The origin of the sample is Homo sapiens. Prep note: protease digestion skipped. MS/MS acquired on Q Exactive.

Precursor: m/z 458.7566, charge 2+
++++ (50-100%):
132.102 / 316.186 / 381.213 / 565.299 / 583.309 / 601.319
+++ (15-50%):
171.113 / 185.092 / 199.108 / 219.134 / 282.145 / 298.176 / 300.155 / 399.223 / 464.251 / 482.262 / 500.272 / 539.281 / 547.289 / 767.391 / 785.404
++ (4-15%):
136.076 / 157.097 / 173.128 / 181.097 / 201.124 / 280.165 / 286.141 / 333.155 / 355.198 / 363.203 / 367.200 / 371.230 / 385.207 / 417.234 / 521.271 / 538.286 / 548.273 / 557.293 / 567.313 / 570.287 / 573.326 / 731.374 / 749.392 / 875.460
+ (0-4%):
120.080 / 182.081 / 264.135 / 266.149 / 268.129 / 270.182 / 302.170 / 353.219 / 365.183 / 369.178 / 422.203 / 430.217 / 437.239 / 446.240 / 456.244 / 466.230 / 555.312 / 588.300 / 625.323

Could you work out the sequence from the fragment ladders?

Precursor m/z = 458.7566, charge = 2+, neutral mass = 915.499 Da.

In the y series, reading runs from the C-terminus and begins at water plus a proton (19.018):
y1 132.102: +113.084 = L/I
y2 219.134: +87.032 = S
y3 316.186: +97.052 = P
y4 417.234: +101.048 = T
From: last y ion; to: whole peptide (MH+); difference: 499.27 = a stretch that the mass alone does not identify

b series (read from the N-terminus; start 1.007, a proton):
b2 199.108: +198.101 = a gap that fits P + T (order open)
b3 300.155: +101.047 = T
b4 399.223: +99.068 = V
b5 500.272: +101.049 = T
b6 601.319: +101.047 = T
b8 785.404: +184.085 = a gap that fits P + S (order open)
(MH+ - H2O) less the final b ion: 113.09 = L/I

From these steps alone: <gap 198.101>TVTTPSL. L = Leu or Ile.

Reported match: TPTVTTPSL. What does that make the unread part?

TP weighs 198.100, for the gap of 198.101.
Its calculated mass is 915.491 Da, and the precursor gives 915.499.

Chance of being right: 0.90
Other candidates: PTTVTTPSL, 0.05
What each peak is under the best match: 132.10: y_1 | 157.10: PS-CO internal | 171.11: a_2 | 181.10: b_2-H2O | 185.09: PS internal | 199.11: b_2 | 201.12: y_2-H2O | 219.13: y_2 | 268.13: TPS-H2O internal | 282.15: b_3-H2O | 286.14: TPS internal | 298.18: y_3-H2O | 300.16: b_3 | 302.17: TVT internal | 316.19: y_3 | 371.23: a_4 | 381.21: b_4-H2O | 399.22: b_4 | 417.23: y_4 | 482.26: b_5-H2O | 500.27: b_5 | 573.33: a_6 | 583.31: b_6-H2O | 601.32: b_6 | 767.39: b_8-H2O | 785.40: b_8